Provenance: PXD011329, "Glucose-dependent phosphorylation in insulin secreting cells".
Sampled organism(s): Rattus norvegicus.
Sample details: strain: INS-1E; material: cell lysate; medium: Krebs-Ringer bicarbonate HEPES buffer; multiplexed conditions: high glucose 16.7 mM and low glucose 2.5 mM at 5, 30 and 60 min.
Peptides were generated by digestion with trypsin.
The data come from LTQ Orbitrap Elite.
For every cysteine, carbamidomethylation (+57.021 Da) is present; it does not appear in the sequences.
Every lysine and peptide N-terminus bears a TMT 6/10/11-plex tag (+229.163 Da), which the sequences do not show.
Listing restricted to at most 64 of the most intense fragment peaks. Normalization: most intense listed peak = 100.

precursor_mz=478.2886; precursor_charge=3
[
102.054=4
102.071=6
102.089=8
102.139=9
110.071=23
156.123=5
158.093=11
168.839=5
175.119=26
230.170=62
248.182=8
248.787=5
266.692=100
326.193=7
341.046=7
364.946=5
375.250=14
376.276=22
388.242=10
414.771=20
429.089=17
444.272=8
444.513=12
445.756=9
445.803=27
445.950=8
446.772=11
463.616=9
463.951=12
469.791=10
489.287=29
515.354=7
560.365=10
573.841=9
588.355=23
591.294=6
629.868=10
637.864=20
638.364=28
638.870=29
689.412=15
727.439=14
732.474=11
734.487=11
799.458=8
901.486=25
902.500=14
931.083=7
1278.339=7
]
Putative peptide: GTTVTPDKR
Posterior probability: 99%
Formula: C56[13C]8H111N15[15N]2O19
Monoisotopic mass: 1431.8451 Da
Matched intensity: 45%
Bonds covered: 7 of 8
Source protein: Proteasomal ubiquitin receptor ADRM1 (Adrm1, Q9JMB5)
Organism: Rattus norvegicus
Interpreted peaks: 175.12 y1 +R, 266.69 y2 2+ +K, 573.84 y8 2+, 388.24 b2 +GT, 489.29 b3 +T, 588.36 b4 +V, 689.41 b5 +T, 901.49 b7 +PD, 629.87 b8 2+ +K, 158.09 y1-NH3, 515.35 y2-NH3, 727.44 y4-NH3, 230.17 whole tag